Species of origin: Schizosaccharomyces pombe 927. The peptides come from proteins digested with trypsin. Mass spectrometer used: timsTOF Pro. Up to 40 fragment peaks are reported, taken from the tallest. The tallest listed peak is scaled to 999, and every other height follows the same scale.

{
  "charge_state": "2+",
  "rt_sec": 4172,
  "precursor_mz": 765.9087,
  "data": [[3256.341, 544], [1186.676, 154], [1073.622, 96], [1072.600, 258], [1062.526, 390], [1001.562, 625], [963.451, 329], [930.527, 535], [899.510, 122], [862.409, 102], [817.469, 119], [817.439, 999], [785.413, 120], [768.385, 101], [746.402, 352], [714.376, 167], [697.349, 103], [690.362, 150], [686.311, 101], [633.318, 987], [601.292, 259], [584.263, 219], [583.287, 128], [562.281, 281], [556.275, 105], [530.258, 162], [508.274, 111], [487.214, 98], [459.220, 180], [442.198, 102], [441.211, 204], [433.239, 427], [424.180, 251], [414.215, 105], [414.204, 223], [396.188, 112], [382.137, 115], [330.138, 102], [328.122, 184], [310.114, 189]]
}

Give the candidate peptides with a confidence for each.
1. GNSSLAALALAEGQTK - 99%

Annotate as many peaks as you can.
328.12: b4-H2O
433.24: y4
441.21: b5-H2O
459.22: b5
530.26: b6
562.28: y5
583.29: b7-H2O
584.26: b7-NH3
601.29: b7
633.32: y6
697.35: b8-NH3
714.38: b8
746.40: y7
768.39: b9-NH3
785.41: b9
817.44: y8
930.53: y9
1001.56: y10
1072.60: y11

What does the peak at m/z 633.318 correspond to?
The peak at m/z 633.318 comes from y6, that is, the last 6 residues (AEGQTK), charge 1+.

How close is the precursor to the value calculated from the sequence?
The m/z calculates to 765.9097, so the error is -1.4 ppm.

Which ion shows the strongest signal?
The ion observed at m/z 817.439 is y8. It represents the last 8 residues (ALAEGQTK), charge 1+.

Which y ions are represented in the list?
y4, y5, y6, y7, y8, y9, y10 and y11.